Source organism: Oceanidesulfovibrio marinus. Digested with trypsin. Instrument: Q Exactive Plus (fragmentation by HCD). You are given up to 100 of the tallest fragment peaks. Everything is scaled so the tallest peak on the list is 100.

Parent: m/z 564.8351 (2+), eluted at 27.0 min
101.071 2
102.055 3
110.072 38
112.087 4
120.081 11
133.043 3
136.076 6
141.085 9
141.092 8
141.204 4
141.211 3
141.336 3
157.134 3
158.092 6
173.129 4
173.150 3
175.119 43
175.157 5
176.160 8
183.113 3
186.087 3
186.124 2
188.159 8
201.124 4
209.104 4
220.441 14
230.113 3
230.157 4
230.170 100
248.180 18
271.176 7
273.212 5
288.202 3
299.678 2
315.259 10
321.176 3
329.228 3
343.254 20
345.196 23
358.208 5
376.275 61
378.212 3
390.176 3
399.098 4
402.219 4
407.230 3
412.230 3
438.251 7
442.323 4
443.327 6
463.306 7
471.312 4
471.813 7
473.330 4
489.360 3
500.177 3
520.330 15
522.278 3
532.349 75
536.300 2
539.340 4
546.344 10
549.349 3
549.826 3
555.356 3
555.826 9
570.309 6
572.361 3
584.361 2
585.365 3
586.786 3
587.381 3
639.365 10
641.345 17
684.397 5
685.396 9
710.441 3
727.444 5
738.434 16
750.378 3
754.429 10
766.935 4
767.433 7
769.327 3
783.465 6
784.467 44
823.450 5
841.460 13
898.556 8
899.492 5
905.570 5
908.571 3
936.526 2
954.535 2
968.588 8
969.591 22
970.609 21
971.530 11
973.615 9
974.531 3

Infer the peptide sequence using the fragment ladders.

With m/z 564.8351 and charge 2+, the precursor has a neutral mass of 1127.656 Da.

Here is the y series, read from the C-terminus and starting from water plus a proton (19.018):
y1 175.119: +156.101 = R
y2 288.202: +113.083 = L/I
y(n) 727.444: +439.242 = a gap that this step does not resolve
y(n) 784.467: +57.023 = G
MH+ - last y ion: 344.20 = D with the terminal +229.16

b ladder, starting at 1.007 for a proton, read from the N-terminus:
b1 345.196: +344.189 = D with the terminal +229.16
b2 402.219: +57.023 = G
b4 570.309: +168.090 = a gap that could be A + P
b5 641.345: +71.036 = A
b6 754.429: +113.084 = L/I
b7 841.460: +87.031 = S
b8 954.535: +113.075 = L/I
Last b ion to MH+ minus water: 156.12 = R

These singly charged ions give only part of the sequence: (tmt)-DG[gap 168.090]ALSLR. L = Leu or Ile.

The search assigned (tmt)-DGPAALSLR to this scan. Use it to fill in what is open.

- PA: calculated 168.090, observed 168.090
Its calculated mass is 1127.650 Da, and the precursor gives 1127.656.

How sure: confident
Peak labels:
imm. R-NH3 112.087
y1-NH3+ 158.092
y1+ 175.119
whole tag 230.170
y2-NH3+ 271.176
y2+ 288.202
b1+ 345.196
y3-NH3+ 358.208
b2+ 402.219
prec-H2O++ 555.826
b4+ 570.309
b5+ 641.345
y7+ 727.444
b6+ 754.429
y8-NH3+ 767.433
y8+ 784.467
b7-H2O+ 823.450
b7+ 841.460
b8-H2O+ 936.526
b8+ 954.535